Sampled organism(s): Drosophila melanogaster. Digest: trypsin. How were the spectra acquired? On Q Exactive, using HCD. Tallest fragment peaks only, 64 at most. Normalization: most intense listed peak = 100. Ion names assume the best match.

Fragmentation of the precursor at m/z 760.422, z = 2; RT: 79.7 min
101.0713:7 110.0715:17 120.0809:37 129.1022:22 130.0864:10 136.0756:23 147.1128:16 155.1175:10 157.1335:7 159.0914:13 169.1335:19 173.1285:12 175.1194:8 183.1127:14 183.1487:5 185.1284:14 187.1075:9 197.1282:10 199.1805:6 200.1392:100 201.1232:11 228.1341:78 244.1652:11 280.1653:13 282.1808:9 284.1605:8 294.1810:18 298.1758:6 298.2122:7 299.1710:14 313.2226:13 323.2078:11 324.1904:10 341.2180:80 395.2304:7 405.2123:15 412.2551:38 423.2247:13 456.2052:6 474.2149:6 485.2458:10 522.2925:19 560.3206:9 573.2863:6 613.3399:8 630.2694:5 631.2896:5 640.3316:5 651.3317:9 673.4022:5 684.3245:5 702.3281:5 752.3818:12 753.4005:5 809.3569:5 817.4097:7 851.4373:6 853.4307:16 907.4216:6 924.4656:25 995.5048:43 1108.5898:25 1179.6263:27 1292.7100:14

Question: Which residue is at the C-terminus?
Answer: Lysine (K)

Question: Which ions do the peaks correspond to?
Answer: 120.0809 F immonium, 129.1022 y(1)-H2O, 130.0864 y(1)-NH3, 147.1128 y(1), 157.1335 int(LA-CO), 185.1284 int(LA), 200.1392 a(2), 228.1341 b(2), 294.1810 y(2), 298.2122 int(LLA), 313.2226 a(3), 323.2078 b(3)-H2O, 324.1904 b(3)-NH3, 341.2180 b(3), 395.2304 b(4)-NH3, 405.2123 y(3)-H2O, 412.2551 b(4), 423.2247 y(3), 522.2925 y(4), 651.3317 y(5), 752.3818 y(6), 853.4307 y(7), 924.4656 y(8), 995.5048 y(9), 1108.5898 y(10), 1179.6263 y(11), 1292.7100 y(12)

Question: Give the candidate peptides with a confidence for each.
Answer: {"NLLAIAATTEVEFK": "99%"}

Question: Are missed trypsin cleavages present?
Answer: Zero.

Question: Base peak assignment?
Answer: The peak at m/z 200.1392 comes from a(2), that is, the first 2 residues (NL), charge 1+, minus CO.